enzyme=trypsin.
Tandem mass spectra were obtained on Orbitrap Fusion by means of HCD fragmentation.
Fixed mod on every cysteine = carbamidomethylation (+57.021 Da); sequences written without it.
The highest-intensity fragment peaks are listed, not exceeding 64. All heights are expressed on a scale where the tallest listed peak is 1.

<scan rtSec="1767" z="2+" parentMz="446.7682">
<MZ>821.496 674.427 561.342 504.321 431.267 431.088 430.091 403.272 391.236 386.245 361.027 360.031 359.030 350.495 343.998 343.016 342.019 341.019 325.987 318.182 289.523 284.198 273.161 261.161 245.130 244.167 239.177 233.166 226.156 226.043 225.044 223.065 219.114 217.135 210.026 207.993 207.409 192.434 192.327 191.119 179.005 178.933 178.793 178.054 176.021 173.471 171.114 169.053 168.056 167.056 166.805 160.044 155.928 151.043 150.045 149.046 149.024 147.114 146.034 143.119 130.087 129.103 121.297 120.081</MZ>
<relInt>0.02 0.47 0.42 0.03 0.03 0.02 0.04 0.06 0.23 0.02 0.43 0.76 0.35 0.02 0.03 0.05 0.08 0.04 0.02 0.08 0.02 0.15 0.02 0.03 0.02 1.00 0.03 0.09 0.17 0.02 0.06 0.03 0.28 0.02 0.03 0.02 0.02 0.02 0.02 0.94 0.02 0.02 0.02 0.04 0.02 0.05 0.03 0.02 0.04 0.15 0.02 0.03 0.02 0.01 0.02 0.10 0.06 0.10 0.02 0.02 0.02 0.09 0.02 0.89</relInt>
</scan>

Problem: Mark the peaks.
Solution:
147.114  y1
244.167  y2
391.236  y3
504.321  y4
561.342  y5
674.427  y6
821.496  y7
219.114  b2
129.103  y1-H2O
130.087  y1-NH3
226.156  y2-H2O
191.119  a2
143.119  internal-LG-CO
171.114  internal-LG
217.135  internal-FP-CO
233.166  internal-FL-CO
245.130  internal-FP
261.161  internal-FL
284.198  internal-LGL
318.182  internal-FLG
431.267  internal-FLGL
120.081  immonium F

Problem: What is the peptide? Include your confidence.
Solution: AFLGLFPK
Certainty: 0.99
Next best: -

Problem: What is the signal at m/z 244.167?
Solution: m/z 244.167 is labelled y2, which refers to the last 2 residues (PK), charge 1+.

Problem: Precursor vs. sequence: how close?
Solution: The deviation from the calculated m/z of 446.7682 is 0.0 ppm.